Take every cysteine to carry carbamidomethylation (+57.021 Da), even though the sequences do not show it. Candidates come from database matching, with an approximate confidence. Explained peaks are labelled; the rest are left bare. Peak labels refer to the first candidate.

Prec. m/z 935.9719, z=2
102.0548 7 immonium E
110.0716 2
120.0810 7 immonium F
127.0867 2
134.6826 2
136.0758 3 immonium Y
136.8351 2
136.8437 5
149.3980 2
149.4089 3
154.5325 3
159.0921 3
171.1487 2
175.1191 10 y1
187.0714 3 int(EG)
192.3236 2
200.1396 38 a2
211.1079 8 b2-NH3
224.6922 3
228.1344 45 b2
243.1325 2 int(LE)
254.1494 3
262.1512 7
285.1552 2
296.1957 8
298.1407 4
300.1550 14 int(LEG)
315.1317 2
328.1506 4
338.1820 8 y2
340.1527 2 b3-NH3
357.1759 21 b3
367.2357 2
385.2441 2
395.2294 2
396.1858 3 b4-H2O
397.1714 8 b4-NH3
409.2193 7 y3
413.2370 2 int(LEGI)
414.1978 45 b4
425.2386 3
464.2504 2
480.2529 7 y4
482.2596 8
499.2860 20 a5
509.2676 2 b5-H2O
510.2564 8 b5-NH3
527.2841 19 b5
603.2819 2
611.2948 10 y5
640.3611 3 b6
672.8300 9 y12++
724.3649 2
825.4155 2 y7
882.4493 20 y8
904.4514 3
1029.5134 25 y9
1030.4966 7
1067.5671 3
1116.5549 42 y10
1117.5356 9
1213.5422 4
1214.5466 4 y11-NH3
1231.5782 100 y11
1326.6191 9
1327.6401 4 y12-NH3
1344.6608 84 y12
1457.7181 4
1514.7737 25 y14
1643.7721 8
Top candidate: NLEGIIN[+0.9840]SFGTIMAAYR
Match confidence: 98%
Alternatives: none close
Chemical formula: C83H131N21O26S
Monoisotopic mass: 1869.9295 Da
Precursor mass error: -0.1 ppm
Bond coverage: 14 of 16
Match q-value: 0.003
Organism: Periplaneta americana
Neutral mass: 1869.929 Da

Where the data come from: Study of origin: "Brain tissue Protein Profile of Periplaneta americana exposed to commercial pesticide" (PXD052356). Sampled organism(s): Periplaneta americana. Recorded for this sample: material: brain tissue; treatment: commercial pesticide (Laxman Rekha). Digestion: trypsin. Spectra were acquired by HCD fragmentation; the instrument was Q Exactive.